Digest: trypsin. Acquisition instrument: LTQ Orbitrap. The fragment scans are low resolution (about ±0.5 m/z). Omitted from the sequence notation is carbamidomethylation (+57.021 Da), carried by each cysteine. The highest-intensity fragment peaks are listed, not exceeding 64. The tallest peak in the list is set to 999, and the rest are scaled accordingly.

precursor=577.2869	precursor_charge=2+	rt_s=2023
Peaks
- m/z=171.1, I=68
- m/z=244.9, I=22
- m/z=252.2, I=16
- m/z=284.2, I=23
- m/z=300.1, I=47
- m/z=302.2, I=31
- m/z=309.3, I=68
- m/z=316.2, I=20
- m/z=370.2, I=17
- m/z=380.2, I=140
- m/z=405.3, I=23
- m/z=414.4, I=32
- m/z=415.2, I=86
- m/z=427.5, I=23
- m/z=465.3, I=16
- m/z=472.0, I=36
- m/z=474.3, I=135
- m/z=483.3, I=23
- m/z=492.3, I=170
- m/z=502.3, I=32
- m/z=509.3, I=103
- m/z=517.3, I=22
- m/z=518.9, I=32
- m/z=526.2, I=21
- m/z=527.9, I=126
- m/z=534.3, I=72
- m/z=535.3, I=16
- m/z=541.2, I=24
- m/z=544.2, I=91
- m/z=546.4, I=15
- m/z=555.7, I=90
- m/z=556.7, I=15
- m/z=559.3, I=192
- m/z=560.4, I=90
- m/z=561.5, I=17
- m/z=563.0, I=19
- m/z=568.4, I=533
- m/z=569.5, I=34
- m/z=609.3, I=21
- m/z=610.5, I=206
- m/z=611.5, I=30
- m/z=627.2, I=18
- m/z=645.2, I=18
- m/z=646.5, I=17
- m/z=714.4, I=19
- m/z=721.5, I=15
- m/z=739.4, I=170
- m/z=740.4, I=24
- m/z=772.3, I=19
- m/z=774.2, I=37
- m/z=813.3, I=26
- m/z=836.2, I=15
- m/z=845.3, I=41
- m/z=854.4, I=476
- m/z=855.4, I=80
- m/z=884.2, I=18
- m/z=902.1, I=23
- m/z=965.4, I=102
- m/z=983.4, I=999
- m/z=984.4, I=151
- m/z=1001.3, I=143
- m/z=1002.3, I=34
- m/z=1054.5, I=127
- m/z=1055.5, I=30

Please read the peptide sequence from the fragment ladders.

At charge 2+, a precursor m/z of 577.2869 gives a neutral mass of 1152.559 Da.

Start at 19.018 (water plus a proton) and follow the y series from the C-terminus:
y? 309.3: +290.3 = a gap, not read here
y? 380.2: +70.9 = A
y? 509.3: +129.1 = E
y? 610.5: +101.2 = T
y? 739.4: +128.9 = E
y? 854.4: +115.0 = D
y? 983.4: +129.0 = E
y? 1054.5: +71.1 = A
Beyond the last y ion, up to the whole peptide (MH+): 99.1 = V

b ions in order from the N-terminus, measured from a proton (1.007):
b2 171.1: +170.1 = a gap that could be A + V, or G + L/I
b3 300.1: +129.0 = E
b4 415.2: +115.1 = D
b5 544.2: +129.0 = E
b6 645.2: +101.0 = T
b7 774.2: +129.0 = E
b8 845.3: +71.1 = A
b? 1001.3: +156.0 = a gap that could be R, or G + V
What is left from the last b ion to MH+ less water: 134.3 = a gap, not read here

Together the steps give VAEDETEA<gap 156.0><gap 134.3>, with each open stretch written as its mass.

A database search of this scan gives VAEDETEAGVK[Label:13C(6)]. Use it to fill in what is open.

- GV: calculated 156.090, observed 156.0
- K[Label:13C(6)]: calculated 134.115, observed 134.3
Whole peptide: calculated 1152.561 Da, measured 1152.559.

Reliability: very strong, 99%
Marked peaks: 309.3 (y3), 380.2 (y4), 509.3 (y5), 610.5 (y6), 739.4 (y7), 854.4 (y8), 983.4 (y9), 1054.5 (y10), 527.9 (y10++), 171.1 (b2), 300.1 (b3), 415.2 (b4), 544.2 (b5), 645.2 (b6), 774.2 (b7), 845.3 (b8), 1001.3 (b10), 965.4 (y9-H2O), 526.2 (b5-H2O), 627.2 (b6-H2O), 492.3 (y5-NH3 or y9++), 568.4 (p-H2O++), 611.5 (y6 M+1), 740.4 (y7 M+1), 855.4 (y8 M+1), 984.4 (y9 M+1), 1002.3 (b10 M+1), 1055.5 (y10 M+1)